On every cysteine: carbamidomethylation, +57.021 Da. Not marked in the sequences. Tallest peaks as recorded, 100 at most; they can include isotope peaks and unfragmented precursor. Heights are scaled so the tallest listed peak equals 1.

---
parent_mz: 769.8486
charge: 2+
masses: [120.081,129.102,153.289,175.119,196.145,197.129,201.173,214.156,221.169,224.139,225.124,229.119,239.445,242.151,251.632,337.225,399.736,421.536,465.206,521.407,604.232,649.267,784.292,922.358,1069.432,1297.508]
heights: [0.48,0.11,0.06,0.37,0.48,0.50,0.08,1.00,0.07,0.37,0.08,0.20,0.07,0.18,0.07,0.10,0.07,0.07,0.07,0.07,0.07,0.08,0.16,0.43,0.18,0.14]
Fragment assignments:
y1 175.12
y5 649.27
y8 922.36
y9 1069.43
b2 242.15
b2-H2O 224.14
b2-NH3 225.12
b3-H2O 337.23
a2 214.16
internal LD 229.12
Imm-F 120.08
Peptide call: QLLDFGSENACER, high
Chemical formula: C63H99N19O24S
Calculated mass: 1537.6831 Da
Precursor mass error: -0.3 ppm
Backbone bonds with an ion: 5 of 12
Protein match: [Pyruvate dehydrogenase (acetyl-transferring)] kinase isozyme 4, mitochondrial (Pdk4, O70571)
Position in protein: 39-51
Residues the ladder does not order: Q1-L2, L3-D4, G6-E8, N9-E12

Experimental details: The sample analysed here came from Mus musculus. Experimental condition: material: heart mitochondria; extract: digitonin, BN-PAGE gel slices. Protease for the digest: trypsin. Spectra were acquired on Q Exactive. Fragments with a clear isotope pattern were recalculated as singly charged ions.